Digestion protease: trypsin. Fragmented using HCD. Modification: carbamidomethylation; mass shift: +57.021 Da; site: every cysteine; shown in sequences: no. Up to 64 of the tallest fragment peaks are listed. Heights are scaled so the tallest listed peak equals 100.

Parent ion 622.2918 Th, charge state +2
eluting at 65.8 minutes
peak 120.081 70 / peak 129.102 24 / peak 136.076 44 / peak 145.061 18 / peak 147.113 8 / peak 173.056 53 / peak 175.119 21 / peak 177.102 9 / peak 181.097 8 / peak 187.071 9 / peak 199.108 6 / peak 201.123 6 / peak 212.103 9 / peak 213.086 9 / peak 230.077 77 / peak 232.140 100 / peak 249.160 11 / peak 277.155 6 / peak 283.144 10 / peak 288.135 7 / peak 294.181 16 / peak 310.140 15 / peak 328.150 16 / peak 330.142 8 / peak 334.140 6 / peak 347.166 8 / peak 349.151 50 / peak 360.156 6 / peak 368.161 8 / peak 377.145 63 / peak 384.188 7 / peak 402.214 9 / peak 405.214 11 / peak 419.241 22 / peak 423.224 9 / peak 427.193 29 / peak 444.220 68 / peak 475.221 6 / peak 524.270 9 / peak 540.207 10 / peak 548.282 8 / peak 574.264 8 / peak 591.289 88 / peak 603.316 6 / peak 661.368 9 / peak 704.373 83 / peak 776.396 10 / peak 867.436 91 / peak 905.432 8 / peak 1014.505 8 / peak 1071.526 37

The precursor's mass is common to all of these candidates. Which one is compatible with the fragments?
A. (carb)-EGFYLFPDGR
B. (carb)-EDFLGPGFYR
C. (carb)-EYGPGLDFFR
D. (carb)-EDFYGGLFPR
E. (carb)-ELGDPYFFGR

Final answer: A, (carb)-EGFYLFPDGR. Matching the b and y ions to the spectrum gives 13 for A, 4 for B, 3 for C, 5 for D and 4 for E.

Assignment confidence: firm, 99%
Matched peaks:
232.140  y2
867.436  y7
591.289  y5
704.373  y6
230.077  b2
120.081  imm F
444.220  y4
377.145  b3
173.056  b1
349.151  a3
136.076  imm Y
1071.526  y9
427.193  y4-17
175.119  y1
145.061  a1
249.160  internal-YL-28
540.207  b4
213.086  internal-PD
330.142  y3-17
1014.505  y8
574.264  y5-17
368.161  internal-GFY
347.166  y3
277.155  internal-YL
360.156  internal-FPD